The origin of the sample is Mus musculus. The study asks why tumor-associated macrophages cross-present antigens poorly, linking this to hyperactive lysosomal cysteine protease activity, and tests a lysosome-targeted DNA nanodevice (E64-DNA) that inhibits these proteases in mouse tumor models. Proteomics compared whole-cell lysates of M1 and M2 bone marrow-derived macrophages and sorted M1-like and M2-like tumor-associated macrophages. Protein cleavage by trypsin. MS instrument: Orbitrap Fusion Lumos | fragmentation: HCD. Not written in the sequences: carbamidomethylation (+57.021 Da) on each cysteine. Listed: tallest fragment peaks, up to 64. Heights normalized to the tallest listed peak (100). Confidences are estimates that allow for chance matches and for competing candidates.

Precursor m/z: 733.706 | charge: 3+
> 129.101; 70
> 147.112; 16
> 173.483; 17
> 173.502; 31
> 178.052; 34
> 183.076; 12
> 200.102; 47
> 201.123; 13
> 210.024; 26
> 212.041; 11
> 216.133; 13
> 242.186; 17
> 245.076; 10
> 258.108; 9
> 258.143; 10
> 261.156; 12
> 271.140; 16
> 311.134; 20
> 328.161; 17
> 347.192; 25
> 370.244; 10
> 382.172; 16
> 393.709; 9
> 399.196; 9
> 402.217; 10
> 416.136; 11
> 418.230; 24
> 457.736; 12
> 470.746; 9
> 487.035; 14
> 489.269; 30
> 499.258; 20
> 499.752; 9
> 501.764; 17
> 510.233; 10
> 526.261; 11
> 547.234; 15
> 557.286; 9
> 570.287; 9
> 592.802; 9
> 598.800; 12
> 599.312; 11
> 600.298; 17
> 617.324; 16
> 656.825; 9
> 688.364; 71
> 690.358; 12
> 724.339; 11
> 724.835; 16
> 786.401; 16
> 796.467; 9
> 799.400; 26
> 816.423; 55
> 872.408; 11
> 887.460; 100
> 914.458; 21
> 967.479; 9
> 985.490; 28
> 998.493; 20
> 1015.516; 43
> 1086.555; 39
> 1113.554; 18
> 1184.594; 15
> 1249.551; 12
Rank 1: LKQSAEEQAQAQAQAQAAAEK - firm
Calculated monoisotopic mass: 2198.0927 Da
Bonds covered: 15 of 20
Protein's organism: Mus musculus
Precursor neutral mass: 2198.096 Da
Residues whose order the peaks leave open: L1-K2, S4-E7, A19-E20
Peak identities: 129.10 -> y1-H2O | 147.11 -> y1 | 200.10 -> internal-QA | 242.19 -> b2 | 258.11 -> internal-EQ | 258.14 -> y2-H2O | 271.14 -> internal-AQA | 328.16 -> internal-QAQ | 347.19 -> y3 | 370.24 -> b3 | 393.71 -> b7++ | 399.20 -> internal-QAQA | 418.23 -> y4 | 457.74 -> b8++ | 489.27 -> y5 | 499.26 -> y10-H2O++ | 499.75 -> y10-NH3++ | 557.29 -> b10++ | 592.80 -> b11++ | 598.80 -> y12-H2O++ | 599.31 -> y6-H2O | 600.30 -> y6-NH3 | 617.32 -> y6 | 656.83 -> b12++ | 688.36 -> y7 | 786.40 -> b7 | 799.40 -> y8-NH3 | 816.42 -> y8 | 887.46 -> y9 | 914.46 -> b8 | 967.48 -> b9-H2O | 985.49 -> b9 | 998.49 -> y10-NH3 | 1015.52 -> y10 | 1086.56 -> y11 | 1113.55 -> b10 | 1184.59 -> b11